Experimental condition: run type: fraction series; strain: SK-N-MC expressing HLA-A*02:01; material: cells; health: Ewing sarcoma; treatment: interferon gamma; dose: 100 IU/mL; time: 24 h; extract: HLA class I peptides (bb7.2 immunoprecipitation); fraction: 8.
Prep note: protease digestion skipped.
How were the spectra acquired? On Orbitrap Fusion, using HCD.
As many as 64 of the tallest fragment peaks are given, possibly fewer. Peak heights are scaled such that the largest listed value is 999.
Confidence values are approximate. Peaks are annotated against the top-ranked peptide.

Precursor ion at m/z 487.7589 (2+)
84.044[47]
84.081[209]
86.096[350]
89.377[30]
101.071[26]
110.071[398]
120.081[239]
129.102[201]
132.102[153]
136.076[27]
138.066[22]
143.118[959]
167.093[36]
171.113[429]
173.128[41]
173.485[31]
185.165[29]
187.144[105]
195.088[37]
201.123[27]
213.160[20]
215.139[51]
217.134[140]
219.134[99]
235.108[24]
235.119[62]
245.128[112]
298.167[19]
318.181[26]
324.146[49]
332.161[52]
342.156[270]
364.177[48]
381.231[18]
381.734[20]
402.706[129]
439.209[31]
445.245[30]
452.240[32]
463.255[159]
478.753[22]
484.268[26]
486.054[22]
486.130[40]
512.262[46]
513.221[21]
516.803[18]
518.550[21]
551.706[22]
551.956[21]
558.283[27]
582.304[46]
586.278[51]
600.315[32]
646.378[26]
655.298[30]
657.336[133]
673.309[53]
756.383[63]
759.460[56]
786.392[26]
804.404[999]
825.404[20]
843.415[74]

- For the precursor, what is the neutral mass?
  Neutral mass = 2 × (m/z − 1.00728) = 973.503 Da.

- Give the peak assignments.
  - y1, 132.102
- y2, 219.134
- y4, 463.255
- y5, 600.315
- y6, 657.336
- y7, 804.404
- y7^2+, 402.706
- y8^2+, 452.240
- b2, 171.113
- b3, 318.181
- b5, 512.262
- b7, 756.383
- b8, 843.415
- y2-18, 201.123
- y4-18, 445.245
- y5-18, 582.304
- y7-18, 786.392
- b8-18, 825.404
- a2, 143.118
- a5, 484.268
- p-18^2+, 478.753
- internal-GH-28, 167.093
- internal-GH, 195.088
- internal-PF-28, 217.134
- internal-FS, 235.108
- internal-HP, 235.119
- internal-PF, 245.128
- internal-PFS, 332.161
- internal-FGH, 342.156
- internal-FGHP, 439.209
- Imm-L/I, 86.096
- Imm-H, 110.071
- Imm-F, 120.081

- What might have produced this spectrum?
  1. AVFGHPFSL, probability 0.99

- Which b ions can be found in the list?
  b2, b3, b5, b7 and b8.

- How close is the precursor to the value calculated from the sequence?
  The computed m/z is 487.7584; the error is therefore +1.1 ppm.